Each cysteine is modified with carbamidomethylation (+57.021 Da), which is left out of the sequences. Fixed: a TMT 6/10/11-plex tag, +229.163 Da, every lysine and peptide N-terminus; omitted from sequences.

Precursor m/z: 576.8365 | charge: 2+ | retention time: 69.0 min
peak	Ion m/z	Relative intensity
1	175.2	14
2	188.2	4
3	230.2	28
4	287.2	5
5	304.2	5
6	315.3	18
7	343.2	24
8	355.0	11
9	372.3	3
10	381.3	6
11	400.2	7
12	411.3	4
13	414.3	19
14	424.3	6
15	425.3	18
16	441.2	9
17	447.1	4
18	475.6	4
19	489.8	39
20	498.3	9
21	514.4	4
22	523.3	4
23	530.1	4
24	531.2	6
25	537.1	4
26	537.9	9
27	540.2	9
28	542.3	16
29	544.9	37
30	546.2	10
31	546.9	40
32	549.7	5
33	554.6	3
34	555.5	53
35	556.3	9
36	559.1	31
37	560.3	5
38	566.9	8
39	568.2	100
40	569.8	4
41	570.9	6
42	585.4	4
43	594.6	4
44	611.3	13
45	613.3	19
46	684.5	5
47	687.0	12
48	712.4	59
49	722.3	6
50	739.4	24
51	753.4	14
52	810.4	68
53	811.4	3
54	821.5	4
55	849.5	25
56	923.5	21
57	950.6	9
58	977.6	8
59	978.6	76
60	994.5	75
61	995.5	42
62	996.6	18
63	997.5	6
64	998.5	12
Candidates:
* LAQAVHER - firm, 99%
Modified residues: only the fixed ones; Elemental formula: C47[13C]4H86N15[15N]O14; Calculated mass: 1151.6614 Da; Error: -2.6 ppm; Intensity explained: 52%; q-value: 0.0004; Precursor neutral mass: 1151.658 Da; Residues whose order the peaks leave open: none
Fragment assignments:
175.2	y1+
304.2	y2+
441.2	y3+
540.2	y4+
611.3	y5+
739.4	y6+
810.4	y7+
343.2	b1+
414.3	b2+
542.3	b3+
613.3	b4+
712.4	b5+
849.5	b6+
425.3	b6++
978.6	b7+
489.8	b7++
287.2	y2-NH3+
523.3	y4-NH3+
722.3	y6-NH3+
315.3	a1+
514.4	a3+
585.4	a4+
684.5	a5+
821.5	a6+
568.2	precursor-H2O++
811.4	y7+ 13C

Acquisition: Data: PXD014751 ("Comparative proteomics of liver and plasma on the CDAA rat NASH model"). The origin of the sample is Rattus norvegicus. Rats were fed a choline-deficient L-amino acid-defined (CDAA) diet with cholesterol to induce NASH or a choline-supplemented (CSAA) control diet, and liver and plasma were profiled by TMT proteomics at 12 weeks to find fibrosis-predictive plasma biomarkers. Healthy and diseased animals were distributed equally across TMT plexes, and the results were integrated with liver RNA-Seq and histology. Conditions of this sample: strain: Han Wistar (RjHan:WI); time: 12 weeks on diet; diet: CDAA and CSAA animals mixed in one TMT plex. The proteins underwent trypsin digestion. Spectra from Orbitrap Fusion Lumos, fragmentation method CID. Fragment tolerance: 0.5 m/z.